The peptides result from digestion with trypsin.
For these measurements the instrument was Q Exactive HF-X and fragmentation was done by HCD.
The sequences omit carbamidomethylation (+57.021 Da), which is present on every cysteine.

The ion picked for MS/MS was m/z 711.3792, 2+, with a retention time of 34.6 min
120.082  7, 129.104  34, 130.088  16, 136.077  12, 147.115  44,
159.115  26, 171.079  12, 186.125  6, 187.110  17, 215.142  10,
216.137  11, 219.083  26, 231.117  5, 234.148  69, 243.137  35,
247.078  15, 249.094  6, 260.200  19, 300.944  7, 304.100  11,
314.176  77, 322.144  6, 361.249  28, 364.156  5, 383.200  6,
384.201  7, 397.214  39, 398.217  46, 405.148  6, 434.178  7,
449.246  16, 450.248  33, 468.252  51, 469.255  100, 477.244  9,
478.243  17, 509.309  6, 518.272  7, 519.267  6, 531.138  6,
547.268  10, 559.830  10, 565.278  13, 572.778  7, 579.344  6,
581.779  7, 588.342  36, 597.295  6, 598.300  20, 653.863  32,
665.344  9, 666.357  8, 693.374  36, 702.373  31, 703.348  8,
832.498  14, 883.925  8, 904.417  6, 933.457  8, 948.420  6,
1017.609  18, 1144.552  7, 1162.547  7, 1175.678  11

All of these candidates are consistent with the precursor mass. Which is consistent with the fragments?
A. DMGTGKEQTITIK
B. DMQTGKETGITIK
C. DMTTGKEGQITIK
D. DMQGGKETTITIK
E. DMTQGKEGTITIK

DMGTGKEQTITIK, labeled A.

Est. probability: 0.99
Annotated peaks: 129.104 is y1-H2O, 130.088 is y1-NH3, 147.115 is y1, 219.083 is a2, 247.078 is b2, 260.200 is y2, 304.100 is b3, 361.249 is y3, 405.148 is b4, 509.309 is y9²⁺, 559.830 is y10²⁺, 572.778 is b11-H2O²⁺, 579.344 is y11-H2O²⁺, 581.779 is b11²⁺, 588.342 is y11²⁺, 653.863 is y12²⁺, 702.373 is parent-H2O²⁺, 948.420 is b9, 1017.609 is y9, 1144.552 is b11-H2O, 1162.547 is b11, 1175.678 is y11